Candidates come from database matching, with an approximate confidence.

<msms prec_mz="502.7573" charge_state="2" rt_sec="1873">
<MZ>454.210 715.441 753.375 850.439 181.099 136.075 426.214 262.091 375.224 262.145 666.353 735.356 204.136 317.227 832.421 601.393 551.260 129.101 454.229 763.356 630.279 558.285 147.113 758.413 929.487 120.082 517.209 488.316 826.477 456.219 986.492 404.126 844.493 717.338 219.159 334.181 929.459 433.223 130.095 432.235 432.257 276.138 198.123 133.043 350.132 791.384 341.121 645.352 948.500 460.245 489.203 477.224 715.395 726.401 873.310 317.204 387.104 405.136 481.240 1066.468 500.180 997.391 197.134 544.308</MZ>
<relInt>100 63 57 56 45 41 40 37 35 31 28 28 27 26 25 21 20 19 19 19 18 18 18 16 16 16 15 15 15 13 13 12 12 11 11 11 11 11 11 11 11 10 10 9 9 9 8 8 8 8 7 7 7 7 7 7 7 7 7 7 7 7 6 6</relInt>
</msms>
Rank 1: C(cam)ENLLLDK - 99%
Mass error: -0.8 ppm
Bond coverage: 6 of 7
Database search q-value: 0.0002
Observed mass: 1003.500 Da
Order taken from the database: L6-D7
Peak annotations: y6 (715.44), a2 (262.09), y3 (375.22), y5 (601.39), y1-H2O (129.10), y1 (147.11), b4 (517.21), y4 (488.32), y7-H2O (826.48), b3 (404.13), y7 (844.49), a1 (133.04), b3-NH3 (387.10), b4-NH3 (500.18)

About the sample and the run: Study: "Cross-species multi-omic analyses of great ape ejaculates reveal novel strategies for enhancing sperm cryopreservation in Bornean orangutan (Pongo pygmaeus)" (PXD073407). Species listed for the study: Pan troglodytes and Pongo pygmaeus. Conditions of this sample: material: sperm cells. The enzyme used for digestion was trypsin. Data were collected on Orbitrap Fusion.